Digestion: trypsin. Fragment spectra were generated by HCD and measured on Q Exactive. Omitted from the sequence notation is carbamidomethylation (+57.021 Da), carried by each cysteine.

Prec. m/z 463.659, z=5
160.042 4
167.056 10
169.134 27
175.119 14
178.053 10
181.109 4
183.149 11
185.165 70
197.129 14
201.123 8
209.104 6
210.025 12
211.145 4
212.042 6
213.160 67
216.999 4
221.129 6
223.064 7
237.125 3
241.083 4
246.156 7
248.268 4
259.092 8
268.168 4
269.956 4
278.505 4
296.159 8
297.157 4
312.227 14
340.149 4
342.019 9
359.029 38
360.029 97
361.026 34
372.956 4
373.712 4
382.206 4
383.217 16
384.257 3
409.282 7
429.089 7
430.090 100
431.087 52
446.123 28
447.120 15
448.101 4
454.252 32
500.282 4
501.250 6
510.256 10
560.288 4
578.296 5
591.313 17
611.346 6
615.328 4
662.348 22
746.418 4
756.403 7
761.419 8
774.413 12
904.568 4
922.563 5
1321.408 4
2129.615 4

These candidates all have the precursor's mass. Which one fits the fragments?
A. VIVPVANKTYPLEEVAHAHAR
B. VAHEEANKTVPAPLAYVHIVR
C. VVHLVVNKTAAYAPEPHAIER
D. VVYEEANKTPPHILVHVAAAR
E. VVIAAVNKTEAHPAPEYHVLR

Choice A, VIVPVANKTYPLEEVAHAHAR.

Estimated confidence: confident, 99%
Labelled peaks: 175.119 -> y1 +R, 246.156 -> y2 +A, 383.217 -> y3 +H, 454.252 -> y4 +A, 591.313 -> y5 +H, 296.159 -> y5²⁺, 662.348 -> y6 +A, 761.419 -> y7 +V, 510.256 -> y9²⁺ +EE, 615.328 -> y11²⁺ +PL, 213.160 -> b2 +VI, 312.227 -> b3 +V, 409.282 -> b4 +P, 922.563 -> b9, 501.250 -> y9-H2O²⁺, 904.568 -> b9-H2O, 185.165 -> a2, 268.168 -> internal PVA, 382.206 -> internal PVAN